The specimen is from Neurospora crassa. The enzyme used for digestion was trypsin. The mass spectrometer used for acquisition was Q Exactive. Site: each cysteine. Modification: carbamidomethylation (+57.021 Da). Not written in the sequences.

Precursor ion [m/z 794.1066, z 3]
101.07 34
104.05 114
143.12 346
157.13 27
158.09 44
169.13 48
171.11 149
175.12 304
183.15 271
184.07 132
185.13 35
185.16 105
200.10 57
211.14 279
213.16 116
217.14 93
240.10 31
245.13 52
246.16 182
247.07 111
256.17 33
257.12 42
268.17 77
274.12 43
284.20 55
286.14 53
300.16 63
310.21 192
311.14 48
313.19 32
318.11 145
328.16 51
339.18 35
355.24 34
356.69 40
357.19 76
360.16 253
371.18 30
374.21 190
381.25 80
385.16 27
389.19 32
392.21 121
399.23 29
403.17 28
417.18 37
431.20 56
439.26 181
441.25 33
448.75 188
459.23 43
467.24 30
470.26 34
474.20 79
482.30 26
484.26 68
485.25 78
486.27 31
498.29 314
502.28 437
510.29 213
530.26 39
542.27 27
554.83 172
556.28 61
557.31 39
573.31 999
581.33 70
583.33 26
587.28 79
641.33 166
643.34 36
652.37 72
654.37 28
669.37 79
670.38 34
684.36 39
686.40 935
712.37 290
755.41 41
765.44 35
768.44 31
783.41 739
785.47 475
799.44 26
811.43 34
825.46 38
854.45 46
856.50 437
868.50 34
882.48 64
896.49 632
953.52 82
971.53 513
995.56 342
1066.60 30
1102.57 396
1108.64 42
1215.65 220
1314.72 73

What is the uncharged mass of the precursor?
2379.298 Da, calculated as (m/z − 1.00728) × 3.

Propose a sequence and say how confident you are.
AVPIVEAMAALVIMDAVLAQQAR (0.98)

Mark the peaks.
175.12,y1 +R
246.16,y2 +A
374.21,y3 +Q
502.28,y4 +Q
573.31,y5 +A
686.40,y6 +L
785.47,y7 +V
856.50,y8 +A
971.53,y9 +D
486.27,y9++
1102.57,y10 +M
1215.65,y11 +I
1314.72,y12 +V
171.11,b2 +AV
268.17,b3 +P
381.25,b4 +I
811.43,b8
882.48,b9 +A
953.52,b10 +A
1066.60,b11 +L
158.09,y1-NH3
357.19,y3-NH3
484.26,y4-H2O
485.25,y4-NH3
669.37,y6-NH3
768.44,y7-NH3
143.12,a2
157.13,internal-AL-CO
183.15,internal-PI-CO
185.13,internal-AL
185.16,internal-IV-CO
200.10,internal-AQ
211.14,internal-PI
213.16,internal-IV
217.14,internal-IM-CO
245.13,internal-IM
247.07,internal-MD
256.17,internal-AAL
257.12,internal-QQ
274.12,internal-AMA
284.20,internal-ALV
286.14,internal-DAV
300.16,internal-VEA
310.21,internal-VPI
313.19,internal-LAQ
318.11,internal-MDA
328.16,internal-AQQ
355.24,internal-AALV
360.16,internal-IMD
399.23,internal-DAVL
403.17,internal-EAMA
417.18,internal-MDAV
431.20,internal-VEAM
439.26,internal-PIVE
459.23,internal-VIMD
510.29,internal-PIVEA
641.33,internal-PIVEAM
101.07,Imm-Q
104.05,Imm-M

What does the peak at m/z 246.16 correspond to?
That's y2 at m/z 246.16, in other words the last 2 residues (AR), charge 1+.